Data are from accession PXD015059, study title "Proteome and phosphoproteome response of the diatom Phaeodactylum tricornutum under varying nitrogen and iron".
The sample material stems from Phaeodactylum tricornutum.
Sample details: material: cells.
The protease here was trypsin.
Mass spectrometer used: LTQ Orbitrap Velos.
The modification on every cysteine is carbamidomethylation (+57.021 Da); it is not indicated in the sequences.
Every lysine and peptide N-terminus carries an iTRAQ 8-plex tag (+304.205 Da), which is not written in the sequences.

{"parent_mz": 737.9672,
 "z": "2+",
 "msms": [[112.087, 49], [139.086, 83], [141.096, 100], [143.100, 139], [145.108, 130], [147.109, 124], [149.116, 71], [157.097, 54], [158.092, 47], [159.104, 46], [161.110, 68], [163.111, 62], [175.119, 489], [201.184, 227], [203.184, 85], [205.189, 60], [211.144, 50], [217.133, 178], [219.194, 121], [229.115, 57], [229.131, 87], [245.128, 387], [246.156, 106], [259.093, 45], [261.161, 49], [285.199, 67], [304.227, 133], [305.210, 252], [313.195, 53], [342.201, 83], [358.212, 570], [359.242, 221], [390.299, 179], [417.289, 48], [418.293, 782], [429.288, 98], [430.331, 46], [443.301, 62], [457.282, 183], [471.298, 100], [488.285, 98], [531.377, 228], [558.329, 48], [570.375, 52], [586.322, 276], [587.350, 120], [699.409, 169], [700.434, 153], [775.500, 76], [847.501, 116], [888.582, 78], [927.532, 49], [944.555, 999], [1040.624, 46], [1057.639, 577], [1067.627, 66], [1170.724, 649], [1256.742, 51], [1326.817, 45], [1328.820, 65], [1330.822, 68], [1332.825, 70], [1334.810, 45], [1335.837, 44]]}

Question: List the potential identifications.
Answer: ILPFLVEIAR
Chance of being right: 99%

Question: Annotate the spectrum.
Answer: 944.555 [y8] | 418.293 [b1] | 1057.639 [y9] | 358.212 [int. LPF] | 175.119 [y1] | 245.128 [int. PF] | 586.322 [int. PFLVE] | 305.210 [whole tag] | 531.377 [b2] | 359.242 [y3] | 457.282 [int. PFLV] | 390.299 [a1] | 217.133 [int. PF-28] | 699.409 [int. PFLVEI] | 700.434 [y6] | 587.350 [y5] | 847.501 [y7] | 246.156 [y2] | 471.298 [int. LPFL] | 488.285 [y4] | 229.131 [y2-17] | 342.201 [int. LVE] | 888.582 [b5] | 775.500 [b4] | 211.144 [int. LP] | 927.532 [y8-17] | 261.161 [int. FL] | 112.087 [imm R-17] | 158.092 [y1-17]

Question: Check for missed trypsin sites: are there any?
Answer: None.

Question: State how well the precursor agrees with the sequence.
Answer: The calculated value is m/z 737.9686, and the resulting error is -1.9 ppm.